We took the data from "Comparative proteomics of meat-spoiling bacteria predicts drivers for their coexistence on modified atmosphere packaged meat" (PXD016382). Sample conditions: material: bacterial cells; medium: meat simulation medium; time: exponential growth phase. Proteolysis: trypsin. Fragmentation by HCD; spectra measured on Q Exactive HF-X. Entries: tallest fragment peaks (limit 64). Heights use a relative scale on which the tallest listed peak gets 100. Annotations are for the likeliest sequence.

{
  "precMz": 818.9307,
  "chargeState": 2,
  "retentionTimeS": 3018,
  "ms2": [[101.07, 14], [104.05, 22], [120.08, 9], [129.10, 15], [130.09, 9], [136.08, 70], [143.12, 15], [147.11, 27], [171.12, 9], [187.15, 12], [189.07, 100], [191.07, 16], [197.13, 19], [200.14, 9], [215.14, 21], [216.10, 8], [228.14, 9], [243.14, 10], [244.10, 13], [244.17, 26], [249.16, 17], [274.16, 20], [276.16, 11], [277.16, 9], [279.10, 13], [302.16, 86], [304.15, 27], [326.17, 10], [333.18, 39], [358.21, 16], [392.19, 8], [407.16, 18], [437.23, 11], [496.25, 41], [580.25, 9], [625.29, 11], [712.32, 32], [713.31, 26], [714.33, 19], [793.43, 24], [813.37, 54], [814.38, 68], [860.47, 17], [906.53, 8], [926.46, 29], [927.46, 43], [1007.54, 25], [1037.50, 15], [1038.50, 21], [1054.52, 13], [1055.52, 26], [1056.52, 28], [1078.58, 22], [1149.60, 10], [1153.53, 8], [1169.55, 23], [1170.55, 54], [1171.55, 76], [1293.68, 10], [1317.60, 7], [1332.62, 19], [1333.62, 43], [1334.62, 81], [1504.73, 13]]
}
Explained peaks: 147.11 [y1], 244.17 [y2], 358.21 [y3], 860.47 [y7], 1007.54 [y8], 1078.58 [y9], 1293.68 [y11], 215.14 [b2], 1038.50 [b9], 129.10 [y1-H2O], 130.09 [y1-NH3], 197.13 [b2-H2O], 326.17 [b3-H2O], 187.15 [a2], 101.07 [imm(Q)], 120.08 [imm(F)]
Proposed peptides:
* ITESQAFFNQINPK 99%
Mods: none; Theoretical neutral mass: 1635.8257 Da; Mass error: +12.9 ppm; Explained intensity: 17%; Cleavages seen: 9 of 13; Taxon: Carnobacterium maltaromaticum; Neutral mass: 1635.847 Da; Residues whose order the peaks leave open: I1-T2, S4-Q5, F8-N9, Q10-I11
Likely also present: MGIYDQLTSEYGEK (2+), giving 189.07 [b2], 302.16 [b3], 333.18 [y3], 496.25 [y4], 580.25 [b5], 625.29 [y5], 712.32 [y6], 813.37 [y7], 926.46 [y8], 1054.52 [y9], 1169.55 [y10], 1332.62 [y11]